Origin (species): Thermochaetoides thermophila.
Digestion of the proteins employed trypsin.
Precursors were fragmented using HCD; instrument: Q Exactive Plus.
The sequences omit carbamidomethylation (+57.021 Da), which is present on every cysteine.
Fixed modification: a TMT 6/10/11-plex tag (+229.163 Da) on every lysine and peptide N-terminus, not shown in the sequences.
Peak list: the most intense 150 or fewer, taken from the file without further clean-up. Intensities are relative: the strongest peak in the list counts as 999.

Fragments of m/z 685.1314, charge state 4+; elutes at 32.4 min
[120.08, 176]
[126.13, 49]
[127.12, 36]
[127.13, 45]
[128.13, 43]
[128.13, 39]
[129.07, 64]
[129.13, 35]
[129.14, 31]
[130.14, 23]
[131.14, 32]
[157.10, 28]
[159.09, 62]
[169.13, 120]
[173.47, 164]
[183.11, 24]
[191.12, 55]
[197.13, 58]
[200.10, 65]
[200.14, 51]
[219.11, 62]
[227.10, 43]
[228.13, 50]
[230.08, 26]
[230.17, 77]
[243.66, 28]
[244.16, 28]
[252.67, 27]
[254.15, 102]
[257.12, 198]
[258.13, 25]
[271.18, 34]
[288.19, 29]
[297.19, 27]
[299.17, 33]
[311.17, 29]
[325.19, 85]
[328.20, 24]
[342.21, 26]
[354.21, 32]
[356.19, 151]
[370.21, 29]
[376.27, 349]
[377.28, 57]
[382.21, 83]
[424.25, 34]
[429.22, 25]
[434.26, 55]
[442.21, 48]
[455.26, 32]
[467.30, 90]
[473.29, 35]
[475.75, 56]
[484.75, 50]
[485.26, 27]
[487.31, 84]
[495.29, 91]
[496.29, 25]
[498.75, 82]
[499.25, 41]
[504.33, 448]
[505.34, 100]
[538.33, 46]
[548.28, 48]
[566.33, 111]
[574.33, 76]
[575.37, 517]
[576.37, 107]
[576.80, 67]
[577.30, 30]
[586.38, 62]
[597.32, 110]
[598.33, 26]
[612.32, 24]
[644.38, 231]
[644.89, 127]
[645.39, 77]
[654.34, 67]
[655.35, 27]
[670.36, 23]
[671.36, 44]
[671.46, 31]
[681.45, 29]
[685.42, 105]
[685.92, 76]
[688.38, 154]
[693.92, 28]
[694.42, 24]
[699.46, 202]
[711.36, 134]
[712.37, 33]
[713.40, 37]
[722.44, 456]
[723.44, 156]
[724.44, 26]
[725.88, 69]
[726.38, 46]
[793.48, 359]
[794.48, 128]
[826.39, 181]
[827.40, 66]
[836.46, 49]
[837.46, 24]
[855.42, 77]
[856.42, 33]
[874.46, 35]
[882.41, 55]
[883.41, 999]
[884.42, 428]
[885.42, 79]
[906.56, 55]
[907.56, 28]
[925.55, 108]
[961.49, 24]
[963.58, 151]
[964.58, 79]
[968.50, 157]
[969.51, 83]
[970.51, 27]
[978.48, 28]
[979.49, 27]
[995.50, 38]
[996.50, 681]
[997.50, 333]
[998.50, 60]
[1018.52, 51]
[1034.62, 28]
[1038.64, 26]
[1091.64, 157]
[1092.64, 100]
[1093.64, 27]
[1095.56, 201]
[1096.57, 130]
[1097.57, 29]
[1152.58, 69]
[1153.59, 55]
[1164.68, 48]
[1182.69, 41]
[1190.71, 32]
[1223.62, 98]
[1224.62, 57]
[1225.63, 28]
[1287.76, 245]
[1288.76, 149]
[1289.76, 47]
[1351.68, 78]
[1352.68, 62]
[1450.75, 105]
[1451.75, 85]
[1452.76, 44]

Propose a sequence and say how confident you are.
GFYGGN[+0.9840]GIVGAQVPVGAGLAFAQK
Confidence: 0.99

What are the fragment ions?
883.41 b7, 996.50 b8, 575.37 y3, 722.44 y4, 504.33 y2, 884.42 b7 isotope, 793.48 y5, 376.27 y1, 997.50 b8 isotope, 1287.76 y11, 644.38 y11^2, 1095.56 b9, 257.12 int. GAQ, 826.39 b6, 120.08 imm. F, 1091.64 y9, 968.50 a8, 723.44 y4 isotope, 963.58 y7, 356.19 int. VGAQ, 1288.76 y11 isotope, 711.36 b5, 1096.57 b9 isotope, 794.48 y5 isotope, 644.89 y11^2 isotope, 169.13 int. VP-CO, 597.32 b3, 576.37 y3 isotope, 1450.75 b13, 254.15 int. PVG, 1092.64 y9 isotope, 505.34 y2 isotope, 1223.62 b11, 495.29 int. PVGAGL, 325.19 int. QVP, 1451.75 b13 isotope, 487.31 y2-NH3, 969.51 a8 isotope, 382.21 int. PVGAG, 964.58 y7 isotope, 885.42 b7 2nd isotope, 1351.68 b12, 855.42 a7, 230.17 whole tag, 645.39 y11^2 2nd isotope, 1152.58 b10, 654.34 b4, 827.40 b6 isotope, 200.10 int. AQ, 129.07 int. GA, 1352.68 b12 isotope, 219.11 int. AF, 998.50 b8 2nd isotope, 197.13 int. VP, 377.28 y1 isotope, 1224.62 b11 isotope, 191.12 int. AF-CO, 434.26 b2, 906.56 y6, 1153.59 b10 isotope, 200.14 int. QV-CO, 228.13 int. QV, 126.13 reporter ion, 1289.76 y11 2nd isotope, 127.13 reporter ion, 1452.76 b13 2nd isotope, 128.13 reporter ion, 128.13 reporter ion, 127.12 reporter ion, 129.13 reporter ion, 424.25 int. QVPV, 299.17 int. AQV, 856.42 a7 isotope, 712.37 b5 isotope, 131.14 reporter ion, 1190.71 y10, 129.14 reporter ion, 1097.57 b9 2nd isotope, 288.19 y3^2, 244.16 y2-NH3^2, 1225.63 b11 2nd isotope, 978.48 b8-H2O, 1034.62 y8, 907.56 y6 isotope, 157.10 int. VG, 693.92 y12^2, 970.51 a8 2nd isotope, 252.67 y2^2, 1093.64 y9 2nd isotope, 655.35 b4 isotope, 979.49 b8-H2O isotope, 724.44 y4 2nd isotope, 598.33 b3 isotope, 230.08 int. GGN[+0.9840], 258.13 int. GAQ isotope, 496.29 int. PVGAGL isotope, 694.42 y12^2 isotope, 130.14 reporter ion